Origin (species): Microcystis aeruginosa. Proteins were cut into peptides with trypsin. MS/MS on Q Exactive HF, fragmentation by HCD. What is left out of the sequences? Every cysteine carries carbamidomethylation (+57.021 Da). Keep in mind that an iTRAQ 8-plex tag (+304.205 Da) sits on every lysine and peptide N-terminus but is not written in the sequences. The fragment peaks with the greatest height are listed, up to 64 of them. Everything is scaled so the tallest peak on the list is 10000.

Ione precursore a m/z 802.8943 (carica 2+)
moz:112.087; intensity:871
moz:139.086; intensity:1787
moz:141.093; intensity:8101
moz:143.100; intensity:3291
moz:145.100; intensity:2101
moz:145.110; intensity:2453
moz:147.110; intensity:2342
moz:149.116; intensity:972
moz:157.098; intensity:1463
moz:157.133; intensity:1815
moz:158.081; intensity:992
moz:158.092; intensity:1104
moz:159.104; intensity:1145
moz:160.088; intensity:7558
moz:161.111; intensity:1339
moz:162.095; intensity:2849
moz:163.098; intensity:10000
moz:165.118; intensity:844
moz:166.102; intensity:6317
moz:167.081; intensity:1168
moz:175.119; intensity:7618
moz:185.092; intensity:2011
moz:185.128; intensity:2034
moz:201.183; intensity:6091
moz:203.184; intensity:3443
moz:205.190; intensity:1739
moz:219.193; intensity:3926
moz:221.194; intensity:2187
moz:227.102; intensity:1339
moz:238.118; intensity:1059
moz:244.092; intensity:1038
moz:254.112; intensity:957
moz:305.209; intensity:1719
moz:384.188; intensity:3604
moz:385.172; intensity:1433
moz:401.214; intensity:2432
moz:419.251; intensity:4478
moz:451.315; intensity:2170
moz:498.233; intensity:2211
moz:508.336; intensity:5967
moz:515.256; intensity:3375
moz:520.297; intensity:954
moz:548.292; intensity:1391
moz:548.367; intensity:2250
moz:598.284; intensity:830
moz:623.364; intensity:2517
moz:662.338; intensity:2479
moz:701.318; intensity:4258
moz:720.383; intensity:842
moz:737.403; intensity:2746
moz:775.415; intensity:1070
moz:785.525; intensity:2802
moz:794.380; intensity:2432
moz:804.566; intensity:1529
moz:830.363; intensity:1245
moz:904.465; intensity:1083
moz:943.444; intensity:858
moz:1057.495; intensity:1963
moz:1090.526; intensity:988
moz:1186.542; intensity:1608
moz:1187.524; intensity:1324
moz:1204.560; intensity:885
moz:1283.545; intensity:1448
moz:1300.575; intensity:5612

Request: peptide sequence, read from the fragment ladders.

Neutral mass 1603.774 Da (precursor m/z 802.8943, 2+).

Reading from the C-terminal end, the y series starts at water plus a proton (19.018):
y1 175.119: +156.101 = R
y3 401.214: +226.095 = a gap, perhaps E + P
y4 515.256: +114.042 = N
y ion 701.318: +186.062 = a gap, perhaps W, or A + D, or E + G
y ion 830.363: +129.045 = E
y ion 943.444: +113.081 = L/I
y ion 1057.495: +114.051 = N
y ion 1186.542: +129.047 = E
Between the last y ion and the whole peptide (MH+): 418.24 = N with the terminal +304.21

Beginning at a proton (1.007), read the b ions from the N-terminus:
b1 419.251: +418.244 = N with the terminal +304.21
b2 548.292: +129.041 = E
b3 662.338: +114.046 = N
b4 775.415: +113.077 = L/I
b5 904.465: +129.050 = E
b ion 1090.526: +186.061 = a gap, perhaps W, or A + D, or E + G
b ion 1204.560: +114.034 = N
From the final b ion to the whole peptide (MH+ minus water): 382.21 = a gap, left open

Sequence with mass gaps: NENLE(186.061 Da)N(226.095 Da)R. L stands for leucine or isoleucine, which have the same mass.

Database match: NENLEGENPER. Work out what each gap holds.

GE accounts for the 186.061 gap (calc. 186.064).
PE accounts for the 226.095 gap (calc. 226.095).
Calculated mass 1603.774 Da; observed 1603.774 Da.

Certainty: confident
Fragment matches:
mz,ion
175.119,y1
419.251,b1
701.318,y6
384.188,y3-17
515.256,y4
662.338,b3
401.214,y3
794.380,parent-17^2+
498.233,y4-17
1057.495,y9
1186.542,y10
548.292,b2
830.363,y7
158.092,y1-17
904.465,b5
775.415,b4
1090.526,b7
520.297,a2
1204.560,b8
112.087,imm(R-17)
943.444,y8